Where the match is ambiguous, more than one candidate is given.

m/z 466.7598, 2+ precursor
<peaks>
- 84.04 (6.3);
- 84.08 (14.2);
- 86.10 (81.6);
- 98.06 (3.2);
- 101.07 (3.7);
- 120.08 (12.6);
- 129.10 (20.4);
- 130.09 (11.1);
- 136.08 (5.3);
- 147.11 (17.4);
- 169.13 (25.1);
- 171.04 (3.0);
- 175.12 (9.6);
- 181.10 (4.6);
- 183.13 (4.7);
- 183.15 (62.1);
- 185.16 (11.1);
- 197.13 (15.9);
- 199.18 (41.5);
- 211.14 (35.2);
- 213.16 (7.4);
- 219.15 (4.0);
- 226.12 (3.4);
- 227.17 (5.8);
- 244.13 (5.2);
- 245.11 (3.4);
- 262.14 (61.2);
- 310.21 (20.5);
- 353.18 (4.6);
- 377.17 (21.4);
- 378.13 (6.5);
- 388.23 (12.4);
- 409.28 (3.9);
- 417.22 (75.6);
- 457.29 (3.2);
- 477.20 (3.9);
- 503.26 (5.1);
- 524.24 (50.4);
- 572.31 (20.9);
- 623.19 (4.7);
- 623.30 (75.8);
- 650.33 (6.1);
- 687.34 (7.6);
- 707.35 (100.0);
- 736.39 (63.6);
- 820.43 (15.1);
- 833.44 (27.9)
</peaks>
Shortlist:
#1 VPLVFDDK | 99%
Mods: none
Elemental formula: C44H69N9O13
Calculated monoisotopic mass: 931.5015 Da
Precursor mass error: +3.8 ppm
Explained intensity: 76%
Bonds covered: 7 of 7
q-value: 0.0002
Protein match: Dual specificity protein phosphatase 4 (KIW84_064721, A0A9D5ABG6)
Species: Pisum sativum
Residues whose order the peaks leave open: none
Interpreted peaks:
84.08	Imm-K-NH3
86.10	Imm-L/I
120.08	Imm-F
129.10	y1-H2O
130.09	y1-NH3
147.11	y1
169.13	a2
183.15	internal PL-CO
185.16	internal LV-CO
197.13	b2
211.14	internal PL
213.16	internal LV
244.13	y2-H2O
245.11	y2-NH3
262.14	y2
310.21	b3
377.17	y3
378.13	internal FDD
409.28	b4
417.22	y7++
477.20	internal VFDD
524.24	y4
572.31	internal PLVFD
623.30	y5
687.34	internal PLVFDD
736.39	y6
833.44	y7
Probably mixed in: IIGFDNVR [z=2] - y1 175.12, b2 227.17, y3 388.23, y4 503.26, y5 650.33, y6 707.35, y7 820.43

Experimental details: The biological source of the sample is Lathyrus oleraceus. enzyme=trypsin. MS instrument: Orbitrap Eclipse.